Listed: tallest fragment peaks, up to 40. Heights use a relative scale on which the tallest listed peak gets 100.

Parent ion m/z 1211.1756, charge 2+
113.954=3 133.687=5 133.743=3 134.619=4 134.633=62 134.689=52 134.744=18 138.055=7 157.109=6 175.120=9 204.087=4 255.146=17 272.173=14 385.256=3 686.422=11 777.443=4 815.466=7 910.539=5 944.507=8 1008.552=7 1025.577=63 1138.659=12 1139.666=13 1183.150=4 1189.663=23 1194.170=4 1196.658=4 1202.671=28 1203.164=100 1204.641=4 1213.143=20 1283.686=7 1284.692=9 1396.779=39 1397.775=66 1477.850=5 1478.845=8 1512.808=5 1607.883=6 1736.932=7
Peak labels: 175.120 y1, 272.173 y2, 385.256 y3, 686.422 y6, 815.466 y7, 944.507 y8, 1283.686 y11, 1396.779 y12, 1025.577 b9, 1138.659 b10, 1477.850 b13, 157.109 y1-H2O, 255.146 y2-NH3, 1008.552 b9-NH3, 1202.671 precursor-NH3++, 1139.666 b10 isotope, 1284.692 y11 isotope, 1478.845 b13 isotope
Assignment: RTLQGLQLDLPLEEETLSLPR (prob. 90%)
Theoretical neutral mass: 2420.3275 Da
Error: +3.8 ppm
Matched intensity: 39%
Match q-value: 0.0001
Protein: Laminin subunit beta-3 (LAMB3, Q13751)
Position in protein: 660-680
Protein's organism: Homo sapiens
Neutral mass: 2420.337 Da

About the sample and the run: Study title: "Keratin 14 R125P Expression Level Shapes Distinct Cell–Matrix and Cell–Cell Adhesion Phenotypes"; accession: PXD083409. The origin of the sample is Homo sapiens. Sample conditions: material: integrin adhesion complexes from keratinocytes; time: 72 h culture; extract: DTBP-crosslinked integrin adhesion complex isolation, in-gel trypsin digestion. Digestion was done with trypsin. Run on Q Exactive HF.